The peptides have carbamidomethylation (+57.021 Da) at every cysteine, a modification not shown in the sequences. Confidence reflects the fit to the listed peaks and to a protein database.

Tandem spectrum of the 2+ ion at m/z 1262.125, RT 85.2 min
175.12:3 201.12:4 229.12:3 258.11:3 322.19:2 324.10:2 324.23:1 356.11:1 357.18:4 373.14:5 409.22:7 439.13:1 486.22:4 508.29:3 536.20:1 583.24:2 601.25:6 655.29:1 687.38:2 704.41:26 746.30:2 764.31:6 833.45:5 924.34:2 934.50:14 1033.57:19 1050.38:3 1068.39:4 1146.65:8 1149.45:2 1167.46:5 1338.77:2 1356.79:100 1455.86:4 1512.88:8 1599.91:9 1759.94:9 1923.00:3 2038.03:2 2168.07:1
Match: DLQEDYCSGVPLIVTEPVVSFR [0.99]
Share of listed intensity explained: 99%
Neutral mass: 2522.235 Da
What each peak is: y12 1356.79; y6 704.41; y9 1033.57; y8 934.50; y16 1759.94; y15 1599.91; y14 1512.88; y10 1146.65; y3 409.22; b5 601.25; b6 764.31; internal QED 373.14; y7 833.45; b10 1167.46; b3 357.18; y13 1455.86; b9 1068.39; b4 486.22; a2 201.12; y1 175.12; y4 508.29; b2 229.12; y17 1923.00; internal QE 258.11; b9-H2O 1050.38; y18 2038.03; b5-H2O 583.24; b7 924.34; b6-H2O 746.30; internal YC 324.10; b10-H2O 1149.45; y12-H2O 1338.77; y2 322.19; y6-NH3 687.38; internal DYC 439.13; internal PLI 324.23; internal QEDY 536.20

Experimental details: The sample was sourced from Entamoeba histolytica HM-1:IMSS. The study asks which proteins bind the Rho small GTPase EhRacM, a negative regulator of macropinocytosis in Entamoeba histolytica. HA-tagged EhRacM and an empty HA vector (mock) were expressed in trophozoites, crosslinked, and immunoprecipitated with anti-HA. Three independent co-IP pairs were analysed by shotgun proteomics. The protease here was trypsin. Mass spectrometer: Orbitrap Fusion Lumos.